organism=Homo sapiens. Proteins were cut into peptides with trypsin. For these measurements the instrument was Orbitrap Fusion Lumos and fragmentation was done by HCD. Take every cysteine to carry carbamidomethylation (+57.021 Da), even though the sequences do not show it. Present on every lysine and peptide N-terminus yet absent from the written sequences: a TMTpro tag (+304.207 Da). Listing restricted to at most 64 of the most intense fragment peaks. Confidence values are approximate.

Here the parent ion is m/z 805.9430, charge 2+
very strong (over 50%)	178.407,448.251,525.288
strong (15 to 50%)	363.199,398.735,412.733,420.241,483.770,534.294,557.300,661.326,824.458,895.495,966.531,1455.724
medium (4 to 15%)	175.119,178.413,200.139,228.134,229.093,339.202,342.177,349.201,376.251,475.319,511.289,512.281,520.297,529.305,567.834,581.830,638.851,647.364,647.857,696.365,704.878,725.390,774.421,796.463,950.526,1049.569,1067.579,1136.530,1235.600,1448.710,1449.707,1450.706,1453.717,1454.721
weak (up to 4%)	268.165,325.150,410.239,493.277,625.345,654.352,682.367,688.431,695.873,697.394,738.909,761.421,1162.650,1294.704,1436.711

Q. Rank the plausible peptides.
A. DHPAVAATLNNLA - 99%

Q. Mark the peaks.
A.
b1: 420.241
b2: 557.300
b3: 654.352
b4: 725.390
b5: 824.458
b6: 895.495
b6(2+): 448.251
b7: 966.531
b7(2+): 483.770
b8: 1067.579
b8(2+): 534.294
b10: 1294.704
b10(2+): 647.857
b11(2+): 704.878
b12(2+): 761.421
b8-H2O: 1049.569
b8-H2O(2+): 525.288
b9-H2O: 1162.650
b9-H2O(2+): 581.830
b10-H2O(2+): 638.851
b11-H2O(2+): 695.873
b11-NH3(2+): 696.365
a2: 529.305
a4: 697.394
a5: 796.463
LN-CO internal: 200.139
LN internal: 228.134
NN internal: 229.093
PAV internal: 268.165
PAVA internal: 339.202
LNN internal: 342.177
PAVAA internal: 410.239
PAVAAT internal: 511.289